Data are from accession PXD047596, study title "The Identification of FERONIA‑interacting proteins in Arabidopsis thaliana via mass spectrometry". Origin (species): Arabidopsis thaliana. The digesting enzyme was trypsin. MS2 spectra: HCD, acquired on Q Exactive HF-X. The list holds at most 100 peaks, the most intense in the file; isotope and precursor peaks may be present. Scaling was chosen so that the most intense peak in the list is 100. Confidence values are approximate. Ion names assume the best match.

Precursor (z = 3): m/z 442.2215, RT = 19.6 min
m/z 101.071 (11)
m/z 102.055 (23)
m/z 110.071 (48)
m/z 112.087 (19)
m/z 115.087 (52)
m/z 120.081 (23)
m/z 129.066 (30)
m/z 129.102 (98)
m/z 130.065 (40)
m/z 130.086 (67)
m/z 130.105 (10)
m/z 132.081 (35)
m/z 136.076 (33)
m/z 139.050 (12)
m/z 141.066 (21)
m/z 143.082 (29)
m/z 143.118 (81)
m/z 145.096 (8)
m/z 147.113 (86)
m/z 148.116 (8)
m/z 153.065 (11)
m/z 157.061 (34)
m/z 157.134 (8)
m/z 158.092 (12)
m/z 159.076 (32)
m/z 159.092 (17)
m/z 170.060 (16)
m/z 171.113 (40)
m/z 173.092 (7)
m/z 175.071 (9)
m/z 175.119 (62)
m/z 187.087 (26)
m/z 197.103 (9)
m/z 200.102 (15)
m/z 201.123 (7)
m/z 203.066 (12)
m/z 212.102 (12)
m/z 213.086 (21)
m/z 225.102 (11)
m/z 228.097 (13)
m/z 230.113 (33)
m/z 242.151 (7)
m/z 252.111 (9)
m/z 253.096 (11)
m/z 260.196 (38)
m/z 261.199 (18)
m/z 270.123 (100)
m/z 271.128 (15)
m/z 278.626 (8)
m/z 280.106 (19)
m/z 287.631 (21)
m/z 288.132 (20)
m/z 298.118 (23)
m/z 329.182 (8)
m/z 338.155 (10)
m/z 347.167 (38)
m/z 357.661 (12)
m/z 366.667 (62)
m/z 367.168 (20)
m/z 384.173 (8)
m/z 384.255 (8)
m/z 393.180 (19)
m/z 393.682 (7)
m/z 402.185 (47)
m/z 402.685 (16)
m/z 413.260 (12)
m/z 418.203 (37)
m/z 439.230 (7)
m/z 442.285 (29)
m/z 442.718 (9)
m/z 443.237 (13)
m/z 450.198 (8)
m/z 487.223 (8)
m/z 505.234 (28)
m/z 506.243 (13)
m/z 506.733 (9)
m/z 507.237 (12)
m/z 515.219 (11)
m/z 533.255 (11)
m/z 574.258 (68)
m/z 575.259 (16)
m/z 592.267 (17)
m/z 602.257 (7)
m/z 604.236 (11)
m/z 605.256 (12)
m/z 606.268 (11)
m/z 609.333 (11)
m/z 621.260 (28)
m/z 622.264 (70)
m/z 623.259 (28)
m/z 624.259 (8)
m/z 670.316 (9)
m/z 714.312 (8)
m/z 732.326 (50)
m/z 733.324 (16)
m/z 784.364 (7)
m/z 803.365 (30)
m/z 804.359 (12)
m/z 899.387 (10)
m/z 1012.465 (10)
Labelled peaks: y1-H2O at 129.102 | y1 at 147.113 | y1-NH3 at 130.086 | a2 at 115.087 | imm. H at 110.071 | b2 at 143.082 | imm. E at 102.055 | b3 at 200.102 | y9++ isotope at 507.237 | y5 at 533.255 | y9 at 1012.465 | y1-H2O isotope at 130.105 | y8 at 899.387 | y9++ at 506.733 | y6 at 670.316 | y1 isotope at 148.116 | y8++ at 450.198 | y7-NH3++ at 384.173 | y7 at 784.364
Sequence: AAGILDNHAEGEK (0.99)
PTMs: none
Formula: C55H89N17O21
Precursor error: +0.6 ppm
Share of listed intensity explained: 22%
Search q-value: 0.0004
Measured neutral mass: 1323.643 Da